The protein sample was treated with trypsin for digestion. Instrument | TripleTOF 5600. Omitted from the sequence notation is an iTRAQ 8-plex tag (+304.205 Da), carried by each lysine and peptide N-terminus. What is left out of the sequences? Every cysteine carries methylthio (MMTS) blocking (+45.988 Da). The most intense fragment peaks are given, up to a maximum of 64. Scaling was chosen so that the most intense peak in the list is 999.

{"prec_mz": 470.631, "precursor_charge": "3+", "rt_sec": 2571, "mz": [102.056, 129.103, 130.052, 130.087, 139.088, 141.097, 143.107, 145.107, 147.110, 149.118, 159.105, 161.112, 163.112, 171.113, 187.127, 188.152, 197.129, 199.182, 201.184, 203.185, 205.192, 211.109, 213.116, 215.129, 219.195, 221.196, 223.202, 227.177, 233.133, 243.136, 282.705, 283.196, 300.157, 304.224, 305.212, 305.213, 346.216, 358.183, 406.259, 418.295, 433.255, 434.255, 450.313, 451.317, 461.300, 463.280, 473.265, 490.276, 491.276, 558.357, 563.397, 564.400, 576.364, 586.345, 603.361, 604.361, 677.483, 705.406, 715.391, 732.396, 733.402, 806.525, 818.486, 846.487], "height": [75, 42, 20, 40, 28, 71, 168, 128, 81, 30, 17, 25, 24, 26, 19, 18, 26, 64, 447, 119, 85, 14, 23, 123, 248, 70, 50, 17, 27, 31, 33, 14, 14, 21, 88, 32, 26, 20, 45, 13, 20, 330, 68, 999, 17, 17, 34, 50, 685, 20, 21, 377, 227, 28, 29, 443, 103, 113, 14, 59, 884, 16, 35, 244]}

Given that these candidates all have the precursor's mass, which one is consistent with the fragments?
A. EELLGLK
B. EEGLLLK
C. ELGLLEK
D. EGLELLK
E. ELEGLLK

Answer: D

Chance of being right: 98%
Marked peaks:
mz,ion
102.056,imm(E)
171.113,internal GL
199.182,internal LL-CO
227.177,internal LL
282.705,y2 2+
300.157,internal GLE
305.212,intact tag
406.259,a1
434.255,b1
451.317,y1
463.280,a2
473.265,b2-H2O
491.276,b2
564.400,y2
576.364,a3
586.345,b3-H2O
604.361,b3
677.483,y3
705.406,a4
715.391,b4-H2O
733.402,b4
806.525,y4
818.486,a5
846.487,b5